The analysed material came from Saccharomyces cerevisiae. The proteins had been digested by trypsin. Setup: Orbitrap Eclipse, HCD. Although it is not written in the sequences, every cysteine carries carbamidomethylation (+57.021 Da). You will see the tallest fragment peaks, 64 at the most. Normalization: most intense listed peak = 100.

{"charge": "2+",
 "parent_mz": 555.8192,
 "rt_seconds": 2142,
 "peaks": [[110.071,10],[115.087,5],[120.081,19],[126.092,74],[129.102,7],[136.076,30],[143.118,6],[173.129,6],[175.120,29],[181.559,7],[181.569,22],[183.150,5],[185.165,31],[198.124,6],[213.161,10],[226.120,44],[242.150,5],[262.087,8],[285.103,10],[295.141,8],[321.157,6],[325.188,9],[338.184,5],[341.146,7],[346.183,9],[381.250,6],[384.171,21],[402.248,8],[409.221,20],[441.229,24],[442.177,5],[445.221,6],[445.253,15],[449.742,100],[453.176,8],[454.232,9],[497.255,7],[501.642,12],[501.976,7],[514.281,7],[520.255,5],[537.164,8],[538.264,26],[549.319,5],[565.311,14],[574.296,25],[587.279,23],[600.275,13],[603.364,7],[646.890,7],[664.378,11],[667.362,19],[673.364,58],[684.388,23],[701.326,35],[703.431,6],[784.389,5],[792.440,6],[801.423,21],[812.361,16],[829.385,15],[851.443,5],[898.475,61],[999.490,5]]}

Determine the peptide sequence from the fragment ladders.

The precursor sits at m/z 555.8192 with charge 2+, so the neutral mass is 1109.624 Da.

Here is the y series, read from the C-terminus and starting from water plus a proton (19.018):
y1 175.120: +156.102 = R
y3 346.183: +171.063 = a gap (could be G + N, in either order)
y4 445.253: +99.070 = V
y5 574.296: +129.043 = E
y6 673.364: +99.068 = V
y7 801.423: +128.059 = Q
y8 898.475: +97.052 = P
From the final y ion to the full peptide (MH+): 212.16 = a gap (could be L/I + V, in either order)

Together the steps give [212.16]PQVEV[171.063]R, with each open stretch written as its mass.

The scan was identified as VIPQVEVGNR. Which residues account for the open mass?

The gap of 212.16 is VI, calculated 212.152.
The gap of 171.063 is GN, calculated 171.064.
Peptide mass: 1109.619 Da (calculated).

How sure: confident
Peak assignments: y8 2+ (449.74), y8 (898.48), y6 (673.36), a2 (185.17), y1 (175.12), y5 (574.30), y8-NH3 2+ (441.23), y7 (801.42), y4 (445.25), b2 (213.16), y3 (346.18), int PQVE (454.23), int PQV (325.19)